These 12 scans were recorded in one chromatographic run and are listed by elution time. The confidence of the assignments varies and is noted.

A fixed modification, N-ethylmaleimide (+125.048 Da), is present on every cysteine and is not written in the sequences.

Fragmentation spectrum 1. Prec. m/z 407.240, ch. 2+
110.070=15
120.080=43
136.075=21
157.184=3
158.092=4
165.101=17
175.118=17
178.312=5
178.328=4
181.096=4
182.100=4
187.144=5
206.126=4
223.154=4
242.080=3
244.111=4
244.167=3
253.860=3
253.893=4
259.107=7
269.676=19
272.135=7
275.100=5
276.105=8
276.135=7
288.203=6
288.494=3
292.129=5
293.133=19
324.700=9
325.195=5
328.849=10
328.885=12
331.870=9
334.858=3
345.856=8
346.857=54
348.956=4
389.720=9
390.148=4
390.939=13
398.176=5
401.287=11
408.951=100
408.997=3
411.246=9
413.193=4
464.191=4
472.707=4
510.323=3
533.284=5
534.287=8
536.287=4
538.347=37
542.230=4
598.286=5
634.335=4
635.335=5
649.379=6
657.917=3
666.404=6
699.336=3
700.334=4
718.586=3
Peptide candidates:
1. GAFHLLR (0.80)
Labelled peaks: 110.070 [immonium H]; 120.080 [immonium F]; 158.092 [y1-NH3]; 175.118 [y1]; 269.676 [y4++]; 276.135 [b3]; 288.203 [y2]; 401.287 [y3]; 413.193 [b4]; 538.347 [y4]

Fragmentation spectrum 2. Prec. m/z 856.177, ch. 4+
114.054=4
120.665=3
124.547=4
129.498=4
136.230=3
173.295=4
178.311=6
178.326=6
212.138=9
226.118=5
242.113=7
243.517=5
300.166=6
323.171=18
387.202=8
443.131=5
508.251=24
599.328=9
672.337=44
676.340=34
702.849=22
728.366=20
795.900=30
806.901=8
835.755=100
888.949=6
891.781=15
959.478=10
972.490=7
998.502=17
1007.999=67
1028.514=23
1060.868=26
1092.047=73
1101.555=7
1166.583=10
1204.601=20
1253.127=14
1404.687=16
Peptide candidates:
1. (ac)-AQPPQGQPAPPQPAPPAHHAPPTHASSQPAQQR (0.90)
Labelled peaks: 114.054 [b1]; 226.118 [QP internal]; 242.113 [b2]; 300.166 [y5++]; 323.171 [QPP internal]; 508.251 [PPQGQ internal]; 599.328 [y5]; 672.337 [y19+++]; 702.849 [y13++]; 728.366 [y21+++]; 795.900 [y31++++]; 806.901 [y15++]; 835.755 [y24+++]; 891.781 [y26+++]; 959.478 [y18++]; 972.490 [y9]; 1007.999 [y19++]; 1028.514 [y30+++]; 1060.868 [y31+++]; 1092.047 [y21++]; 1204.601 [y23++]; 1253.127 [y24++]; 1404.687 [y13]

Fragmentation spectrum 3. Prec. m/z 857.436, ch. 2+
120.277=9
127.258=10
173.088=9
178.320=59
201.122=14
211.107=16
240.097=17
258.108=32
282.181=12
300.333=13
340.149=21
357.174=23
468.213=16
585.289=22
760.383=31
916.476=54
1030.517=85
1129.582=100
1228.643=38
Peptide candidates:
1. EVEQVVNGVEQQEVK (0.90)
Labelled peaks: 201.122 [a2]; 211.107 [b2-H2O]; 240.097 [EQ-H2O internal]; 258.108 [EQ internal]; 340.149 [b3-H2O]; 468.213 [b4-H2O]; 585.289 [b5]; 760.383 [y6]; 916.476 [y8]; 1030.517 [y9]; 1129.582 [y10]; 1228.643 [y11]

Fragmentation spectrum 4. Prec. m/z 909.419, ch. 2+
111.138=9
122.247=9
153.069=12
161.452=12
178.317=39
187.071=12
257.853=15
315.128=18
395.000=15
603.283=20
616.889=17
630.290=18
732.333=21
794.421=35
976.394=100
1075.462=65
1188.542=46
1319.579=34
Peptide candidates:
1. AIGEQMLVDEEQGDAGR (0.90)
Labelled peaks: 187.071 [GE internal]; 315.128 [GEQ internal]; 603.283 [y6]; 630.290 [b6]; 976.394 [y9]; 1075.462 [y10]; 1188.542 [y11]; 1319.579 [y12]

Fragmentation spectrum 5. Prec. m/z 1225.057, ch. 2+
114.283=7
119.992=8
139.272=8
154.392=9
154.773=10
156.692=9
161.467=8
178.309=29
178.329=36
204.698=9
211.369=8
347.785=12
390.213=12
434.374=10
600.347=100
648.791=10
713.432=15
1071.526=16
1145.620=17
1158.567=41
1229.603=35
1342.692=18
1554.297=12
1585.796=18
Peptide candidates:
1. EYAEQNEDQLASDDQLPLSQR (0.90)
Labelled peaks: 390.213 [y3]; 600.347 [y5]; 713.432 [y6]; 1071.526 [y9]; 1158.567 [y10]; 1229.603 [y11]; 1342.692 [y12]; 1585.796 [y14]

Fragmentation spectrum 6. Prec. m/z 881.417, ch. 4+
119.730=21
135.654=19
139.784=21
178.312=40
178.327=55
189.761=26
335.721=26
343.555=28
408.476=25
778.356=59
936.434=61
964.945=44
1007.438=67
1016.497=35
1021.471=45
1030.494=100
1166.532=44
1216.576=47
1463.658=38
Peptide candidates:
1. TSHATGEQPGHIPLGSSSDSLPTVTEGTPEFEEK (0.60)
Labelled peaks: 936.434 [y8]; 964.945 [b20-H2O++]; 1030.494 [b21++]; 1166.532 [y10]; 1216.576 [b12]

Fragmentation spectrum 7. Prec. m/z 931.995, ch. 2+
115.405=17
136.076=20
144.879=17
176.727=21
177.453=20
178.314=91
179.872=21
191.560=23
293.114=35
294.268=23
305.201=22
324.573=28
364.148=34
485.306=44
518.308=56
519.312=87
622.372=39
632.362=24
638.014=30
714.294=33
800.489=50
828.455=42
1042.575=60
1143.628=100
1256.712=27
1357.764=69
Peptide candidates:
1. YEAAATLTTLTQNPAAVK (0.90)
Labelled peaks: 136.076 [immonium Y]; 293.114 [b2]; 364.148 [b3]; 485.306 [y5]; 828.455 [y8]; 1042.575 [y10]; 1143.628 [y11]; 1256.712 [y12]; 1357.764 [y13]

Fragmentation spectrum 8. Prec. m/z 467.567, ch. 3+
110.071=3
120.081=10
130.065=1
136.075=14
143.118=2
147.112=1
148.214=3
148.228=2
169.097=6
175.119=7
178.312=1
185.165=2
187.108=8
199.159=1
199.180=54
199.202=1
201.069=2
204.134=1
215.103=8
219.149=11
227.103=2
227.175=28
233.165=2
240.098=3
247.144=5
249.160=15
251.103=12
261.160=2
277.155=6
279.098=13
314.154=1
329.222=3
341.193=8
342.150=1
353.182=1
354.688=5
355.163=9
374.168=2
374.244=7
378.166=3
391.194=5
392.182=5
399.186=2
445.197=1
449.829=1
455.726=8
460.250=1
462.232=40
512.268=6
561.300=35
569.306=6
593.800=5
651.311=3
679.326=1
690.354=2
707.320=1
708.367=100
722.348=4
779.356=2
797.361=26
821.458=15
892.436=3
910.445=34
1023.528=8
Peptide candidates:
1. VDYIICLDHGK (0.99)
Labelled peaks: 110.071 [immonium H]; 136.075 [immonium Y]; 147.112 [y1]; 187.108 [a2]; 204.134 [y2]; 215.103 [b2]; 341.193 [y3]; 378.166 [b3]; 392.182 [DYI internal]; 399.186 [y6++]; 455.726 [y7++]; 512.268 [y8++]; 569.306 [y5]; 593.800 [y9++]; 651.311 [y10++]; 779.356 [y6-H2O]; 797.361 [y6]; 892.436 [y7-H2O]; 910.445 [y7]; 1023.528 [y8]

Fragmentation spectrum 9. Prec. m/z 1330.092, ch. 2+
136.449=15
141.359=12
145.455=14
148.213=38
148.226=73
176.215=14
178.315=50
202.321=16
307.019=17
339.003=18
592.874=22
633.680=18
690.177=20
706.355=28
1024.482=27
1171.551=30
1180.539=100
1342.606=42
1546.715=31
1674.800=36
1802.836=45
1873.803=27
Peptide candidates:
1. ACPQNFAGAGAGFGGGFGGGFGGPGYGAK (0.90)
Labelled peaks: 706.355 [y8]; 1024.482 [y12]; 1171.551 [y13]; 1180.539 [y27++]; 1342.606 [y16]; 1546.715 [y18]; 1802.836 [y22]

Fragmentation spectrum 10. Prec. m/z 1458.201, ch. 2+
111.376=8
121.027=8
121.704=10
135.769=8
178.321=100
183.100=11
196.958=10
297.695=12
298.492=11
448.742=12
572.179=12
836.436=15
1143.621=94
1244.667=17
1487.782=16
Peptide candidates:
1. M(ox)QLSATDYGNFLANETPPISTSTIAEK (0.60)
Labelled peaks: 836.436 [y8]; 1143.621 [y11]; 1244.667 [y12]; 1487.782 [y14]

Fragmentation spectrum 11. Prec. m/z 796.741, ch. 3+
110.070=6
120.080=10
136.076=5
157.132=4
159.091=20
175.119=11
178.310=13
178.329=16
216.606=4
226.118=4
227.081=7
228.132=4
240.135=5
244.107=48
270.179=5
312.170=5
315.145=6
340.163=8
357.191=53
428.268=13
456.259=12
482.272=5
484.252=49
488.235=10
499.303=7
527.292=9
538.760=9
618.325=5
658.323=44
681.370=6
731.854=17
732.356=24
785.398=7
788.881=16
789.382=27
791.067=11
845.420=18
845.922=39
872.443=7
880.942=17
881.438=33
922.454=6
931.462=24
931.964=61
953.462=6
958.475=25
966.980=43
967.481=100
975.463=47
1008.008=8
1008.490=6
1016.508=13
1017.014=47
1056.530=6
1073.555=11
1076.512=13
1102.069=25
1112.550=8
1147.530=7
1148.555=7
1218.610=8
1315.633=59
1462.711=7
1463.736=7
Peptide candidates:
1. WGLVATALNFPAATPEQHPPDR (0.99)
Labelled peaks: 110.070 [immonium H]; 120.080 [immonium F]; 159.091 [immonium W]; 175.119 [y1]; 228.132 [LN internal]; 240.135 [PAA internal]; 244.107 [b2]; 270.179 [GLV internal]; 357.191 [b3]; 428.268 [a4]; 456.259 [b4]; 484.252 [y4]; 488.235 [y8++]; 499.303 [a5]; 527.292 [b5]; 538.760 [y9++]; 658.323 [y12++]; 681.370 [b7-H2O]; 731.854 [y13++]; 732.356 [y13++ isotope]; 788.881 [y14++]; 789.382 [y14++ isotope]; 791.067 [parent-NH3+++]; 845.420 [y15++]; 880.942 [y16++]; 881.438 [y16++ isotope]; 922.454 [y17-H2O++]; 931.462 [y17++]; 958.475 [y18-NH3++]; 966.980 [y18++]; 967.481 [y18++ isotope]; 975.463 [y8]; 1008.008 [y19-NH3++]; 1016.508 [y19++]; 1076.512 [y9]; 1147.530 [y10]; 1315.633 [y12]; 1462.711 [y13]

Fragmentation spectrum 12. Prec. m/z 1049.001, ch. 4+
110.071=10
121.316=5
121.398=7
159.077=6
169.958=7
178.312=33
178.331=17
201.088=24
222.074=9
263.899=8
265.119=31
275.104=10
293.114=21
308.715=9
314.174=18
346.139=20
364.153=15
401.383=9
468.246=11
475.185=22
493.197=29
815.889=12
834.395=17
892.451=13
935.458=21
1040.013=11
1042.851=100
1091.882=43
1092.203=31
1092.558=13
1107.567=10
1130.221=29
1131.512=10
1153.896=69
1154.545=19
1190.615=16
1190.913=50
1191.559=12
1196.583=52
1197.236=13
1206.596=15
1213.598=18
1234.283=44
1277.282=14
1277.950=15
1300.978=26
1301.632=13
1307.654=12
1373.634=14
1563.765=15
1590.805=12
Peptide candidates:
1. EYAELQADFPPHVQAAPDENNLLHWTGTITGPPDSAYK (0.90)
Labelled peaks: 110.071 [immonium H]; 159.077 [TG internal]; 201.088 [AE internal]; 265.119 [a2]; 275.104 [b2-H2O]; 293.114 [b2]; 314.174 [AEL internal]; 346.139 [b3-H2O]; 364.153 [b3]; 468.246 [y4]; 475.185 [b4-H2O]; 493.197 [b4]; 815.889 [y15++]; 834.395 [y8]; 935.458 [y9]; 1042.851 [y29+++]; 1091.882 [y30+++]; 1107.567 [y20++]; 1130.221 [y31+++]; 1153.896 [y32+++]; 1196.583 [y33+++]; 1206.596 [y12]; 1213.598 [y22++]; 1234.283 [y34+++]; 1277.282 [y35+++]; 1300.978 [y36+++]; 1307.654 [y13]; 1563.765 [y29++]

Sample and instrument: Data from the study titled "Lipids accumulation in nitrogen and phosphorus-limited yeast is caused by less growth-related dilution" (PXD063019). The study's record names Yarrowia lipolytica and Rhodotorula toruloides. The study tests whether lipid accumulation in nitrogen- or phosphorus-limited oleaginous yeasts comes from higher lipid biosynthetic flux or from less dilution by growth, using 13C-glucose tracing and quantitative proteomics in Rhodotorula toruloides and Yarrowia lipolytica. These runs are label-free, absolute-quantification proteomics of R. toruloides lysate spiked with the UPS2 standard and fractionated by reverse-phase HPLC. Protein digestion was performed with trypsin. Tandem mass spectra were obtained by HCD.